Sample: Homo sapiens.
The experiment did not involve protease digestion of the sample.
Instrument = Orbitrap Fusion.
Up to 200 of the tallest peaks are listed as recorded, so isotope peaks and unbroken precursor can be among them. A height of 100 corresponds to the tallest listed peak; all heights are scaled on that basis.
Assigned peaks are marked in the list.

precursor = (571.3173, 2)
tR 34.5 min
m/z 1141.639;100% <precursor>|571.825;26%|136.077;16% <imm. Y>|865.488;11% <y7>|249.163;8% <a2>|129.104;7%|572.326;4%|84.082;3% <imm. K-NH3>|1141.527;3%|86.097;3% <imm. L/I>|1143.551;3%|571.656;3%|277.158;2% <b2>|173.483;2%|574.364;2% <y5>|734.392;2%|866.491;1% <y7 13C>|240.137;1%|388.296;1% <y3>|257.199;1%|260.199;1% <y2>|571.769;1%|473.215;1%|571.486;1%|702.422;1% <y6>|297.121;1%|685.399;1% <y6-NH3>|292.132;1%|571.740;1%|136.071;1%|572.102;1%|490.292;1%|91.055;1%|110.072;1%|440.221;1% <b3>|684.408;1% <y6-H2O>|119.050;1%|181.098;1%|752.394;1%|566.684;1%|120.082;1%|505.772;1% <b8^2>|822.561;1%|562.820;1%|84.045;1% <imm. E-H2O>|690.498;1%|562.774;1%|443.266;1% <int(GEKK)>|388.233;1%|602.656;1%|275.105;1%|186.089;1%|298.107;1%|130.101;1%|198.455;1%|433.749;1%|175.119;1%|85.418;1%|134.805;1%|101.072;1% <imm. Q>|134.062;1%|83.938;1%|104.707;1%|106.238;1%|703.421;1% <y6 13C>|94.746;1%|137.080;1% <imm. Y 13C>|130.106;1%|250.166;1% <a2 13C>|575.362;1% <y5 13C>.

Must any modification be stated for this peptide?
The answer is no.

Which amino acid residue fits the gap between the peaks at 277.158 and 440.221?
Difference 163.063, in line with tyrosine (Y) (residue mass 163.063).

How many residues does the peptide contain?
9 residues.

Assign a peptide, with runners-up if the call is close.
YLYQGEKKL
Estimated probability: 99%

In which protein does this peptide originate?
Constitutive coactivator of peroxisome proliferator-activated receptor gamma (FAM120B, Q96EK7), residues 276 to 284.